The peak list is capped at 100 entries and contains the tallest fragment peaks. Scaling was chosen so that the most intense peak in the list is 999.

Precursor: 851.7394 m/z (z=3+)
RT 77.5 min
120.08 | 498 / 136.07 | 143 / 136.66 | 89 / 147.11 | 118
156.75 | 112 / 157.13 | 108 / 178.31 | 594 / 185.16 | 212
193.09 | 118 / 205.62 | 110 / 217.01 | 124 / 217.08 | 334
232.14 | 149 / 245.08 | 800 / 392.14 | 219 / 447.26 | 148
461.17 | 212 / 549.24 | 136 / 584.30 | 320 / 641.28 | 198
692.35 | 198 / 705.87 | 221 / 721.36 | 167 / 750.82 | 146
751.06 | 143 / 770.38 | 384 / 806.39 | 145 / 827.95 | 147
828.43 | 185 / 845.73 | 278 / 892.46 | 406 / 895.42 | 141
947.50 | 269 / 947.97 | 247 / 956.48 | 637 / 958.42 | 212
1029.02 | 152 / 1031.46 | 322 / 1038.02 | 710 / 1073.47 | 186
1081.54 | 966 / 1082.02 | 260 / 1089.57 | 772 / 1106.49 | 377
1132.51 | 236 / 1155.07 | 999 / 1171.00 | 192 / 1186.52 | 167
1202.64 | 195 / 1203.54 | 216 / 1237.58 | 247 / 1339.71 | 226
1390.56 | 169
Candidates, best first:
1. DEFSYQEMIAHLPLASHPNPEK, probability 0.99
Molecular formula: C114H169N29O36S | Theoretical neutral mass: 2552.2006 Da | Precursor mass error: -1.6 ppm | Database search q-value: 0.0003 | Measured neutral mass: 2552.196 Da | Stretches of unproven order: D1-E2, E7-I9, P13-S16, P18-E21
Fragment matches:
120.08,immonium F
136.07,immonium Y
147.11,y1
217.08,a2
245.08,b2
392.14,b3
461.17,b4-H2O
584.30,y5
705.87,y13 2+
721.36,y6
770.38,y20 3+
845.73,p-H2O 3+
892.46,y16 2+
947.50,y17-H2O 2+
947.97,y17-NH3 2+
956.48,y17 2+
1029.02,y18-H2O 2+
1038.02,y18 2+
1081.54,y19 2+
1089.57,y10
1155.07,y20 2+
1202.64,y11
1339.71,y12

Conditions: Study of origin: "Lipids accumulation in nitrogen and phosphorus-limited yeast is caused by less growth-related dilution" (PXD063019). The study covers Yarrowia lipolytica and Rhodotorula toruloides. Sample details: strain: IFO0880; material: cells; method: label-free data-dependent acquisition, Orbitrap Fusion Lumos. Proteolysis: trypsin. Peptide fragmentation: HCD.